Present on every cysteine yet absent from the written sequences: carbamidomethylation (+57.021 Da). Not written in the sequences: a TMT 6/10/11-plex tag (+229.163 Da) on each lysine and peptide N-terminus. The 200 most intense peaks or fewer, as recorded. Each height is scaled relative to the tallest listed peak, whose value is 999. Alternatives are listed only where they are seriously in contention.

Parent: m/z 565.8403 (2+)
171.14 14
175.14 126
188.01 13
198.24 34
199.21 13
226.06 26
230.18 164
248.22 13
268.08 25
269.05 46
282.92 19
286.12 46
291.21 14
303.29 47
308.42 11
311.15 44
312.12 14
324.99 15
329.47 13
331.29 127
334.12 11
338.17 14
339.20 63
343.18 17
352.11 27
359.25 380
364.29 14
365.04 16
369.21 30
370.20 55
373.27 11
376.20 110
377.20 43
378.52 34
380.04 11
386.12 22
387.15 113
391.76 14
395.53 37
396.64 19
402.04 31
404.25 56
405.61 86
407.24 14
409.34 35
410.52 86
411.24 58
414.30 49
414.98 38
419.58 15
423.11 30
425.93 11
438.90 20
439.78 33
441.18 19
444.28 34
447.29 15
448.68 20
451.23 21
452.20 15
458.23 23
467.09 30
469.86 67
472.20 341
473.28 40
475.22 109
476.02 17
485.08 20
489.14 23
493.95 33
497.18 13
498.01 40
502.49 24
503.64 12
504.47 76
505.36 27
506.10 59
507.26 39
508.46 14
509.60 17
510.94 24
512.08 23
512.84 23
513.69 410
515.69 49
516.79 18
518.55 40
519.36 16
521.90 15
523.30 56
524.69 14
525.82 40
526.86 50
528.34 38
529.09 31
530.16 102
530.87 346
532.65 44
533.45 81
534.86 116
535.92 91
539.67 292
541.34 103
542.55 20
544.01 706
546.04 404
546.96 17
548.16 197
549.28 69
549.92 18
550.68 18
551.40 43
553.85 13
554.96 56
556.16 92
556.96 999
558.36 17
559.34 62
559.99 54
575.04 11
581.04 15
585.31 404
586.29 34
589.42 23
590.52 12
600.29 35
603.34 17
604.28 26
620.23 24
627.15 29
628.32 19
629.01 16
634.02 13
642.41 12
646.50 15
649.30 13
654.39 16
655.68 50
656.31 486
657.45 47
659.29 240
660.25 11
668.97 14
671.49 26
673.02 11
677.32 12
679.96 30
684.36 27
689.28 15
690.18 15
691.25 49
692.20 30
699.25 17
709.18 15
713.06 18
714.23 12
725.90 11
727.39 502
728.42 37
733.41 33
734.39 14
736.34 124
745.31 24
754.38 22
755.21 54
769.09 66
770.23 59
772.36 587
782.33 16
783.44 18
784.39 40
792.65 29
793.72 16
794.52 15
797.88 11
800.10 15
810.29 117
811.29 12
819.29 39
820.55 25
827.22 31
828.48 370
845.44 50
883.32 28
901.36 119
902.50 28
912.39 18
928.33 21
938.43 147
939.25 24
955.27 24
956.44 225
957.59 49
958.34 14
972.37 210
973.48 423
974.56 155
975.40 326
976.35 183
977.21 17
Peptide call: ELLAATQR (99%)
Chemical formula: C46[13C]4H88N13[15N]O15; Theoretical neutral mass: 1129.6658 Da; Intensity explained: 40%; Bonds covered: 7 of 7; Precursor neutral mass: 1129.666 Da
Fragment annotation:
- 175.14: y1
- 475.22: y4
- 546.04: y5
- 659.29: y6
- 772.36: y7
- 359.25: b1
- 472.20: b2
- 585.31: b3
- 656.31: b4
- 727.39: b5
- 828.48: b6
- 956.44: b7
- 286.12: y2-NH3
- 386.12: y3-H2O
- 754.38: y7-H2O
- 938.43: b7-H2O
- 444.28: a2
- 387.15: y3-NH3 or y7(2+)
- 556.96: p-H2O(2+)
- 473.28: b2 iso1
- 476.02: y4 iso1
- 546.96: y5 iso1
- 586.29: b3 iso1
- 657.45: b4 iso1
- 660.25: y6 iso1
- 728.42: b5 iso1
- 939.25: b7-H2O iso1
- 957.59: b7 iso1

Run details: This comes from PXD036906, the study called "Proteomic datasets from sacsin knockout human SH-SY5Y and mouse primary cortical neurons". The sample analysed here came from Mus musculus. Peptides were produced with trypsin as the protease. Fragmentation by CID. Fragment m/z values are accurate only to about 0.5.